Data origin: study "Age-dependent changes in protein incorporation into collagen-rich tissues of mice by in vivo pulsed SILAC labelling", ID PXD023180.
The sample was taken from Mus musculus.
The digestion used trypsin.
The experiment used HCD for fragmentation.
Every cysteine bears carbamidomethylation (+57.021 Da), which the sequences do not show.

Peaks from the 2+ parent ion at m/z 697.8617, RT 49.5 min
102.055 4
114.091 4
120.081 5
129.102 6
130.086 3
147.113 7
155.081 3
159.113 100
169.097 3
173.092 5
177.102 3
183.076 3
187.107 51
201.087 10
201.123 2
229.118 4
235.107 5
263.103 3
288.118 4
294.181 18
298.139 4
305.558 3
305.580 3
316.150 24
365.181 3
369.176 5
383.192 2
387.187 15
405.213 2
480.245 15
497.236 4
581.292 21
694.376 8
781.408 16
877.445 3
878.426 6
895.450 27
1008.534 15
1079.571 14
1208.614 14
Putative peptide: SVEALNSLTGEFK - 0.99
Calculated monoisotopic mass: 1393.7089 Da
Precursor error: -0.0 ppm
Share of listed intensity explained: 93%
Bond coverage: 10 of 12
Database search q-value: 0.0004
Protein: Creatine kinase M-type (Ckm, P07310)
Location: 158-170
Measured neutral mass: 1393.709 Da
Residues the ladder does not order: S1-V2, G10-E11
Labelled peaks:
102.055 4 immonium E
114.091 4 n/a
120.081 5 immonium F
129.102 6 y_1-H2O
130.086 3 y_1-NH3
147.113 7 y_1
155.081 3 n/a
159.113 100 a_2
169.097 3 b_2-H2O
173.092 5 int. EA-CO
177.102 3 n/a
183.076 3 int. EA-H2O
187.107 51 b_2
201.087 10 int. EA
201.123 2 int. SL
229.118 4 int. VE
235.107 5 n/a
263.103 3 n/a
288.118 4 int. TGE
294.181 18 y_2
298.139 4 b_3-H2O
305.558 3 n/a
305.580 3 n/a
316.150 24 b_3
365.181 3 n/a
369.176 5 b_4-H2O
383.192 2 n/a
387.187 15 b_4
405.213 2 y_3-H2O
480.245 15 y_4
497.236 4 n/a
581.292 21 y_5
694.376 8 y_6
781.408 16 y_7
877.445 3 y_8-H2O
878.426 6 y_8-NH3
895.450 27 y_8
1008.534 15 y_9
1079.571 14 y_10
1208.614 14 y_11